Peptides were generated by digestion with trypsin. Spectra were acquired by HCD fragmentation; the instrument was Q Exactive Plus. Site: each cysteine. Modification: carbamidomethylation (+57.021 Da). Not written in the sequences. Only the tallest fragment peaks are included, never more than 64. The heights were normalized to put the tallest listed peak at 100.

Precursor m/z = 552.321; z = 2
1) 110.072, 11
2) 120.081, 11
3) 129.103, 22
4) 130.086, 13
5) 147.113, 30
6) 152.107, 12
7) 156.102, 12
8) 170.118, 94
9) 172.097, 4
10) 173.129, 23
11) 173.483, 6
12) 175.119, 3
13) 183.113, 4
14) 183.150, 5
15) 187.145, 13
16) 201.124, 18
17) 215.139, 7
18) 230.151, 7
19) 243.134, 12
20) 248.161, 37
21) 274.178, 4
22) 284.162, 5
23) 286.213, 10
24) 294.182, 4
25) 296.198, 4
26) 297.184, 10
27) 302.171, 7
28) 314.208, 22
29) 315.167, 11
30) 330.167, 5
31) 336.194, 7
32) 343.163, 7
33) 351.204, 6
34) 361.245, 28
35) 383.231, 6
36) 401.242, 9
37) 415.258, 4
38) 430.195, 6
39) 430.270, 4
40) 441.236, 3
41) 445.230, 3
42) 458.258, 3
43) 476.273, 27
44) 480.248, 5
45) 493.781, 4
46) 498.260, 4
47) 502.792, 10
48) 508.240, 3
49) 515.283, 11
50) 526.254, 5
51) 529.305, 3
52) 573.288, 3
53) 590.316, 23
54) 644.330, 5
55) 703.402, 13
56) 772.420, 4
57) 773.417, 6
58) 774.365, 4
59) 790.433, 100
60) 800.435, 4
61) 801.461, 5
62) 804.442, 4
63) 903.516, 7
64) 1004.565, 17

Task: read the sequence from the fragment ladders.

The precursor is at m/z 552.321, its charge is 2+, and its neutral mass is 1102.627 Da.

Beginning at water plus a proton (19.018), read the y ions from the C-terminus:
y1 147.113: +128.095 = K
y2 248.161: +101.048 = T
y3 361.245: +113.084 = L/I
y4 476.273: +115.028 = D
y5 590.316: +114.043 = N
y6 703.402: +113.086 = L/I
y7 790.433: +87.031 = S
y(n) 1004.565: +214.132 = a gap that fits L/I + T (order open)
Whole peptide (MH+) minus the last y ion: 99.07 = V

The b ladder begins at 1.007 (a proton) and is read from the N-terminus:
b(n) 314.208: +313.201 = an open gap
b(n) 401.242: +87.034 = S

From these steps alone: V<214.132>SLNDLTK. Leu and Ile weigh the same, so both are written L.

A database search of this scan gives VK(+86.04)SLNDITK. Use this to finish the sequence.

K(+86.04) weighs 214.132, for the gap of 214.132.
Calculated mass 1102.623 Da; observed 1102.627 Da.

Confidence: 0.90
Peak assignments: 147.11 = y1; 248.16 = y2; 361.25 = y3; 476.27 = y4; 590.32 = y5; 703.40 = y6; 790.43 = y7; 1004.57 = y8; 502.79 = y8++; 314.21 = b2; 401.24 = b3; 129.10 = y1-H2O; 130.09 = y1-NH3; 230.15 = y2-H2O; 458.26 = y4-H2O; 573.29 = y5-NH3; 772.42 = y7-H2O; 493.78 = y8-H2O++; 296.20 = b2-H2O; 297.18 = b2-NH3; 383.23 = b3-H2O; 286.21 = a2; 173.13 = int SL-CO; 183.11 = int SL-H2O; 187.15 = int IT-CO; 201.12 = int SL; 215.14 = int IT; 274.18 = int K(+86.04)S-CO; 284.16 = int K(+86.04)S-H2O; 302.17 = int K(+86.04)S; 315.17 = int SLN; 330.17 = int DIT; 343.16 = int LND; 415.26 = int K(+86.04)SL; 430.20 = int SLND